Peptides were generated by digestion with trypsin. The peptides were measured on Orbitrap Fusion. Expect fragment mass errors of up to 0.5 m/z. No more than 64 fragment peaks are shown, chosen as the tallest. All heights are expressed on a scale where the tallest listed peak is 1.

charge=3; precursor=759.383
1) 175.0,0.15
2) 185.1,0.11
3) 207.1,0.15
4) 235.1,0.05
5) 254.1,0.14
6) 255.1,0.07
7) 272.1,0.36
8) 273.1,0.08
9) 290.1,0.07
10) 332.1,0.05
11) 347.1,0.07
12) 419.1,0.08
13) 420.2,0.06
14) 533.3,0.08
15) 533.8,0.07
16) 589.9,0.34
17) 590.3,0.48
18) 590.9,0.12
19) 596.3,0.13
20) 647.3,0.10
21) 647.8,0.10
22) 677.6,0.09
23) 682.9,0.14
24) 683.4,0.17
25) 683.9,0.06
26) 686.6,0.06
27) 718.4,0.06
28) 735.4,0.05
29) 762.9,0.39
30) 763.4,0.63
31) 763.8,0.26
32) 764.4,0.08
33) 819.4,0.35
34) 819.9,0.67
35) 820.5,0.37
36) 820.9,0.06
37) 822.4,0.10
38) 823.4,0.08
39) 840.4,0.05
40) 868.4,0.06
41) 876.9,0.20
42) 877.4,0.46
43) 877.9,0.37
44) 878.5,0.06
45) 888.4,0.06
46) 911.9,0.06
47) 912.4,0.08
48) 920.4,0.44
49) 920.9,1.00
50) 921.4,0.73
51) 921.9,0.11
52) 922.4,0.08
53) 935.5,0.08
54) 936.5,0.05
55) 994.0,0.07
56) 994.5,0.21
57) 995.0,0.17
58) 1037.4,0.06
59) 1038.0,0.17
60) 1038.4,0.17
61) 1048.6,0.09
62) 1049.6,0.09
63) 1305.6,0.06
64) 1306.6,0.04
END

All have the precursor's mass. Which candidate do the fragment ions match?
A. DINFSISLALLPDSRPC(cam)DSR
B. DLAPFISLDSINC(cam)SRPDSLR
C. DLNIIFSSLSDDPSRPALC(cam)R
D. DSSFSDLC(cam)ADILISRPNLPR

D = DSSFSDLC(cam)ADILISRPNLPR. The b and y ions that match come to 3 for A, 2 for B, 1 for C and 17 for D.

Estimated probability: 99%
Peaks accounted for: 175.0: y(1), 254.1: y(2)-H2O, 272.1: y(2), 290.1: b(3), 419.1: b(4)-H2O, 533.3: y(9)++, 590.3: y(10)++, 596.3: y(5), 647.3: y(11)++, 683.4: y(12)++, 735.4: y(6)-NH3, 762.9: y(13)++ or b(14)++, 819.9: y(14)++, 822.4: y(7)-NH3, 877.4: y(15)++, 912.4: b(8), 920.9: y(16)++, 935.5: y(8)-NH3, 936.5: y(8)-NH3 isotope, 1038.0: y(18)++, 1048.6: y(9)-NH3